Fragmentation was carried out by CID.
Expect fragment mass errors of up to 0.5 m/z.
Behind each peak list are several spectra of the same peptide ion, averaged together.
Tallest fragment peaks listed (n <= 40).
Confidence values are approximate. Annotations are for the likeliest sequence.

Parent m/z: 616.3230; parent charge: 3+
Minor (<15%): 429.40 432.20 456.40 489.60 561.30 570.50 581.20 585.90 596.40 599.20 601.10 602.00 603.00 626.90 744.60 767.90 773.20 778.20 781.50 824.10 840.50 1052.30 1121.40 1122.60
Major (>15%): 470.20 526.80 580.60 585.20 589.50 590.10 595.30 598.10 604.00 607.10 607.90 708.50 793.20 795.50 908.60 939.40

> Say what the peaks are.
y4 432.20; y5 +Y 595.30; y7 +SI 795.50; y8 +I 908.60; y15^2 824.10; b4 429.40; b8 840.50; b9 +V 939.40; b9^2 470.20; b10^2 +I 526.80; b11^2 +S 570.50; b12^2 +I 626.90; y10^2 or b11-18^2 561.30; y6 or b13^2 708.50; y5 iso1 596.40

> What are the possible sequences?
VTLDPEANVISIYNNGK, 0.99

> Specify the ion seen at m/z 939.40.
The annotation at m/z 939.40 is b9, which stands for the first 9 residues (VTLDPEANV), charge 1+.

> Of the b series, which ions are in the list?
b4, b8, b9, b10, b11 and b12.